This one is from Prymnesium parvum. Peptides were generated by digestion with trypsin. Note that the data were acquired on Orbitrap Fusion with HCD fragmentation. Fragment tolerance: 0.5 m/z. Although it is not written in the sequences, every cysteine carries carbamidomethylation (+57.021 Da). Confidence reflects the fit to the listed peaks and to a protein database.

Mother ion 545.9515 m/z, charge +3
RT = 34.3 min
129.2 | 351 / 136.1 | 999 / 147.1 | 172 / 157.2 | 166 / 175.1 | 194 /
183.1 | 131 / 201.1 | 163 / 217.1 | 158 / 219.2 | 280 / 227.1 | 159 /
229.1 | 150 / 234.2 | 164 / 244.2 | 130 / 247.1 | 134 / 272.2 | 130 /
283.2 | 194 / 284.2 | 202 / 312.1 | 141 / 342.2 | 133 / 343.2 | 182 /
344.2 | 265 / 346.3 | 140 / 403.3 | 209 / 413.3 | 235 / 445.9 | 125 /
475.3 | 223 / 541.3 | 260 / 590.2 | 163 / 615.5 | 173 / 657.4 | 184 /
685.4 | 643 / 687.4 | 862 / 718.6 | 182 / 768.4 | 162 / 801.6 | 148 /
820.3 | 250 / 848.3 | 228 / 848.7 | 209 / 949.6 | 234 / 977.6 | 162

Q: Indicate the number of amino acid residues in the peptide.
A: It contains 14 residues.

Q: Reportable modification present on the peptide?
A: None.

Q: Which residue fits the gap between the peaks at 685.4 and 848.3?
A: A residue mass of 163.1, that of tyrosine (Y), matches the observed gap of 162.9.

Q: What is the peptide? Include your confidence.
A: {"FVRPGQYTPEDAKK": "99%"}

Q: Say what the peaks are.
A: 147.1 is y1, 346.3 is y3, 590.2 is y5, 687.4 is y6, 344.2 is y6^2+, 247.1 is b2, 403.3 is b3, 685.4 is b6, 343.2 is b6^2+, 848.3 is b7, 949.6 is b8, 475.3 is b8^2+, 129.2 is y1-18, 229.1 is b2-18, 219.2 is a2, 657.4 is a6, 136.1 is Y immonium

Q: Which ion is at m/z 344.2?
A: You are looking at y6^2+ at m/z 344.2, which corresponds to the last 6 residues (PEDAKK), charge 2+.